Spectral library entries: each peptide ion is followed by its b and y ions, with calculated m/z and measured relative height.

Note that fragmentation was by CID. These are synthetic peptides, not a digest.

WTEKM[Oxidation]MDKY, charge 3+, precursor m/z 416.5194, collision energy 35
(182.081 318) y1
(213.105 17) y3++
(273.140 9) b4++
(278.625 17) y4++
(288.134 89) b2
(310.176 161) y2
(346.657 13) b5++
(352.143 104) y5++
(416.191 25) y6++
(417.177 4) b3
(425.203 49) y3
(469.691 12) b7++
(480.712 716) y7++
(531.236 999) y8++
(545.272 155) b4
(556.244 45) y4
(692.307 2) b5
(703.279 31) y5
(823.348 1) b6
(831.374 5) y6

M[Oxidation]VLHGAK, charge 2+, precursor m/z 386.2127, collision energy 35
(147.113 160) y1
(206.619 18) y4++
(218.150 88) y2
(247.111 236) b2
(249.131 50) b4++
(263.161 34) y5++
(275.171 298) y3
(312.695 91) y6++
(313.160 91) b6++
(360.195 417) b3
(412.230 411) y4
(497.254 231) b4
(525.314 999) y5
(554.276 58) b5
(624.383 165) y6
(625.313 309) b6

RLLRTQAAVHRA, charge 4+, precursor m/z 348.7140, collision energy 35
(128.410 1) y3+++
(185.112 3) y5+++
(192.111 132) y3++
(192.142 132) b3++
(208.791 3) y6+++
(214.147 2) b5+++
(241.645 82) y4++
(246.156 64) y2
(251.477 4) y7+++
(256.833 16) b6+++
(270.192 28) b2
(277.164 30) y5++
(280.512 16) b7+++
(285.159 7) y8+++
(304.191 20) b8+++
(312.682 22) y6++
(320.716 19) b5++
(337.193 28) y9+++
(337.214 28) b9+++
(374.888 6) y10+++
(376.712 9) y7++
(382.900 557) b10+++
(383.215 557) y3
(383.277 557) b3
(384.746 337) b6++
(412.583 26) y11+++
(420.264 672) b7++
(427.236 14) y8++
(434.934 25) b11+++
(455.783 999) b8++
(482.283 253) y4
(505.286 123) y9++
(505.317 123) b9++
(539.378 1) b4
(553.320 36) y5
(561.828 20) y10++
(573.846 3) b10++
(618.370 16) y11++
(624.358 5) y6
(640.425 1) b5
(651.897 1) b11++
(752.416 1) y7
(768.484 1) b6
(839.521 1) b7

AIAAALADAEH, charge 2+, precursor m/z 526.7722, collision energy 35
(156.077 58) y1
(185.128 163) b2
(256.166 132) b3
(285.119 161) y2
(327.203 194) b4
(328.156 41) y6++
(356.156 138) y3
(363.674 79) y7++
(398.240 459) b5
(399.193 86) y8++
(434.712 195) y9++
(471.183 738) y4
(491.254 108) y10++
(511.324 997) b6
(542.221 999) y5
(582.361 604) b7
(655.305 769) y6
(697.388 104) b8
(726.342 424) y7
(768.425 63) b9
(797.379 201) y8
(868.416 644) y9
(897.468 34) b10